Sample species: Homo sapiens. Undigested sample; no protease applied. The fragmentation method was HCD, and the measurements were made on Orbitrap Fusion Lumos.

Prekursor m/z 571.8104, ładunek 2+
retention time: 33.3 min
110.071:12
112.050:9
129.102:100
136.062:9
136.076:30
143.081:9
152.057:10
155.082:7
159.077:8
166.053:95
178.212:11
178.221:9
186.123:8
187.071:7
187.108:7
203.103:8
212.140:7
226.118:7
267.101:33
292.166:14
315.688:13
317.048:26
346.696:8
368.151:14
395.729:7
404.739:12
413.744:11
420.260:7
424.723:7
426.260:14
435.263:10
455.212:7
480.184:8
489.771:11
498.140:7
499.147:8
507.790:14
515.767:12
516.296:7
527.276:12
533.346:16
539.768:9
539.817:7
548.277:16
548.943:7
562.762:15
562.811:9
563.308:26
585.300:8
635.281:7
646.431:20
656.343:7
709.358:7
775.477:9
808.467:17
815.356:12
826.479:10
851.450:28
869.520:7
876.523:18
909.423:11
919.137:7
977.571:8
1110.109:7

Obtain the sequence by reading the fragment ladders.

Converting the precursor at m/z 571.8104 (2+) to neutral mass gives 1141.606 Da.

Reading from the C-terminal end, the y series starts at water plus a proton (19.018):
y1 166.053: +147.035 = M(+15.99)
y2 267.101: +101.048 = T
y3 368.151: +101.050 = T
y(n) 851.450: +483.299 = a gap that this step does not resolve
Subtracting the last y ion from MH+: 291.16 = a gap consistent with K + Y

Series: b; read from: N-terminus; start: a proton (1.007):
b2 292.166: +291.159 = a gap consistent with K + Y
b3 420.260: +128.094 = K
b4 533.346: +113.086 = L/I
b5 646.431: +113.085 = L/I
b6 775.477: +129.046 = E
b7 876.523: +101.046 = T
b8 977.571: +101.048 = T
Spacing between the final b ion and MH+ minus water: 147.03 = M(+15.99)

Together the steps give [291.159 Da]KLLETTM(+15.99), with each open stretch written as its mass. Mass does not tell L from I, so L stands for either.

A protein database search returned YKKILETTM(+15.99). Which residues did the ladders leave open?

291.159: YK, 291.158 by calculation
Whole peptide: calculated 1141.605 Da, measured 1141.606.

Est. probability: 0.99
Explained peaks: 166.053 (y1), 267.101 (y2), 136.076 (Y immonium), 851.450 (y7), 646.431 (b5), 876.523 (b7), 533.346 (b4), 368.151 (y3), 292.166 (b2), 775.477 (b6), 562.811 (parent-H2O++), 203.103 (y2-CH4SO), 977.571 (b8), 420.260 (b3)